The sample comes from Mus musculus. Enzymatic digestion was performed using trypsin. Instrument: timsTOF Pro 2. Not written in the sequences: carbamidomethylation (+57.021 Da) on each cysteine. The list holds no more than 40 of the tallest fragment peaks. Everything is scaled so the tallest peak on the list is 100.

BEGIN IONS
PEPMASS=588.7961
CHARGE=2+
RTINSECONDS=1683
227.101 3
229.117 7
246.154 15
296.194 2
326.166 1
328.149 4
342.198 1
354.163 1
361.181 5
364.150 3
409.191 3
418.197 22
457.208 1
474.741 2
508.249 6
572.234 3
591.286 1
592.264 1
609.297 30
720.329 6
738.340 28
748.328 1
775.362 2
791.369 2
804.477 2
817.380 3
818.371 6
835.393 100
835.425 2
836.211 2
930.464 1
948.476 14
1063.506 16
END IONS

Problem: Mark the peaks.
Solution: {"y2+": 246.154, "y3+": 361.181, "y4+": 508.249, "y5+": 609.297, "y6+": 738.340, "y7+": 835.393, "y7++": 418.197, "y8+": 948.476, "y8++": 474.741, "y9+": 1063.506, "b2+": 229.117, "b3+": 342.198, "y5-H2O+": 591.286, "y5-NH3+": 592.264, "y6-H2O+": 720.329, "y7-H2O+": 817.380, "y7-NH3+": 818.371, "y7-H2O++": 409.191, "y8-H2O+": 930.464, "int(PE)": 227.101, "int(PET)": 328.149, "int(TFD)": 364.150}

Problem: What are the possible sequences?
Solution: IDLPETFDAR
Estimated confidence: 0.99
Runners-up: n/a

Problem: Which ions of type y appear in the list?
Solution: y2, y3, y4, y5, y6, y7, y8 and y9.

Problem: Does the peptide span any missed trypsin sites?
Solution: The peptide contains none.

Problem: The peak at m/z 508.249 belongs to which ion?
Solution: The signal at m/z 508.249 is annotated y4+: the last 4 residues (FDAR), charge 1+.

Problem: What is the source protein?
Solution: Cathepsin B (Ctsb, P10605), residues 78 to 87.